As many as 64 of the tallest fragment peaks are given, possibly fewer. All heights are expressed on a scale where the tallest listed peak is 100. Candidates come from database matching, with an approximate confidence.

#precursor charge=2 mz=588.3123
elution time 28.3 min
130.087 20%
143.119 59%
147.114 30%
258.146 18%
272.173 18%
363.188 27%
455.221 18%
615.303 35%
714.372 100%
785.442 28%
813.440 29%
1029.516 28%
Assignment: [Carbamidomethyl]-RSWQVVSEK - 60% or something unlisted - 40%
Measured neutral mass: 1174.610 Da
Explained peaks:
130.09,y1-NH3
147.11,y1
258.15,y2-H2O
363.19,y3
615.30,b4
714.37,b5
785.44,a6
813.44,b6
1029.52,b8

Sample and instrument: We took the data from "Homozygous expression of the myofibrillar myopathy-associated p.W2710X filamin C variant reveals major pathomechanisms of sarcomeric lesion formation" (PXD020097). Organism(s): Mus musculus. Sample conditions: material: soleus muscle fiber sarcoplasm, laser-microdissected; extract: tryptic digest. The protein sample was treated with trypsin for digestion. Instrument of acquisition: Q Exactive.